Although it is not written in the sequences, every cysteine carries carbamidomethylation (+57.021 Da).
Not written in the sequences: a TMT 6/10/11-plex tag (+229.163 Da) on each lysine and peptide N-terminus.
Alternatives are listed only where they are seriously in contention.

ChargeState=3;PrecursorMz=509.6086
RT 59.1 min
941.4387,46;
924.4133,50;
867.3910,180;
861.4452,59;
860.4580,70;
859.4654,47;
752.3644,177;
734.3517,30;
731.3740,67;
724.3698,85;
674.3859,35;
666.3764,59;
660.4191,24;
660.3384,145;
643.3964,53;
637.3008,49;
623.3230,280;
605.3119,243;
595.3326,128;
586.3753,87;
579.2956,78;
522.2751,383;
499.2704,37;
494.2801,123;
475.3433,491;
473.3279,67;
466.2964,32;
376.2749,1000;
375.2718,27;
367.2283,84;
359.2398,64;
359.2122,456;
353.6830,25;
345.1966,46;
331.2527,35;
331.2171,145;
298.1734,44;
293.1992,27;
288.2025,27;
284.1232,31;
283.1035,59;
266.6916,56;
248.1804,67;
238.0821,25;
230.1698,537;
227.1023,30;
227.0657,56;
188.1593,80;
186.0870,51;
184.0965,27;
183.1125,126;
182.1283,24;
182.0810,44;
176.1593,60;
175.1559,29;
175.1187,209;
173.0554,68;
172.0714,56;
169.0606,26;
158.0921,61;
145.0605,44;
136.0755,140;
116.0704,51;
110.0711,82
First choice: EYTEDGQVK
Reliability: 0.99
Calculated monoisotopic mass: 1525.8030 Da; Intensity explained: 68%; Bonds covered: 8 of 8; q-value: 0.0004; Taxon: Homo sapiens; Order not shown by the fragments: none
Fragment assignments:
  376.2749 y1
  230.1698 whole tag
  475.3433 y2
  359.2122 b1
  522.2751 b2
  623.3230 b3
  605.3119 b3-18
  867.3910 b5
  752.3644 b4
  331.2171 a1
  136.0755 Imm-Y
  595.3326 a3
  494.2801 a2
  586.3753 y3-17
  724.3698 a4
  173.0554 internal DG
  158.0921 internal GQ-28
  643.3964 y4-17
  186.0870 internal GQ
  924.4133 b6
  145.0605 internal DG-28
  734.3517 b4-18
  660.4191 y4

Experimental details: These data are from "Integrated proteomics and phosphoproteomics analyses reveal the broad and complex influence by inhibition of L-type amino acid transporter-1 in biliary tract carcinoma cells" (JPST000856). The sample under study is from Homo sapiens. Conditions of this sample: strain: KKU-100; material: biliary tract cancer cells; extract: whole proteome. The peptides come from proteins digested with trypsin. Note that the instrument was Q Exactive.